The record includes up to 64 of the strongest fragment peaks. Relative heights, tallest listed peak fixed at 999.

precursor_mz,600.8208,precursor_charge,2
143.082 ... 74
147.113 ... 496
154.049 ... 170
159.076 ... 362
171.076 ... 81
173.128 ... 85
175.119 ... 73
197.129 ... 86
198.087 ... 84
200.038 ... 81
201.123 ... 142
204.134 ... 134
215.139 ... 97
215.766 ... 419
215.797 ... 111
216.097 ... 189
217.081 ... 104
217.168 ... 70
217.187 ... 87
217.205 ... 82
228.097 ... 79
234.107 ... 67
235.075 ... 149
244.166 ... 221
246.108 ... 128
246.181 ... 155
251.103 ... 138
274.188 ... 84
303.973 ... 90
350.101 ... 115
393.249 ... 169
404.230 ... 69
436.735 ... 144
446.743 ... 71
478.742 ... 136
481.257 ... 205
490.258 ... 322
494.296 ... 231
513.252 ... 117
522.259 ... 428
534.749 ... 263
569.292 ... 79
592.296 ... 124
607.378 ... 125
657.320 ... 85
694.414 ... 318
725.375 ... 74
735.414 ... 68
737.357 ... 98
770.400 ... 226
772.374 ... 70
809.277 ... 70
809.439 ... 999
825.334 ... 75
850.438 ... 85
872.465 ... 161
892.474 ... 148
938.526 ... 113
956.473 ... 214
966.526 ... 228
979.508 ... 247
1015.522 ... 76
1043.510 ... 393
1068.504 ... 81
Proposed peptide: GSALHEAALFGK 99%
Modified residues: none
Calculated monoisotopic mass: 1199.6299 Da
Mass error: -2.4 ppm
Explained intensity: 19%
Backbone bonds with an ion: 7 of 11
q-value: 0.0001
Order not shown by the fragments: G1-A3, E6-A8
Matched peaks: {"147.113": "y1", "198.087": "b3-H2O", "204.134": "y2", "216.097": "b3", "436.735": "y8 2+", "490.258": "b10-H2O 2+", "735.414": "y7", "737.357": "b8", "850.438": "b9", "872.465": "y8", "979.508": "b10-H2O"}
Probably mixed in: SASM[Oxidation]DSLTFVK [z=2] - b2 159.076, b3 246.108, y2 246.181, y3 393.249, y4 494.296, y5 607.378, y6 694.414, y7 809.439, y8 956.473, y9 1043.510

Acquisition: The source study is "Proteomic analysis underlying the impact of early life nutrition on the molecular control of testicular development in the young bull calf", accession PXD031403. organism=Bos taurus. Recorded for this sample: material: testes parenchyma. Cleaved with trypsin. Peptides were fragmented with HCD and the spectra were recorded on Q Exactive.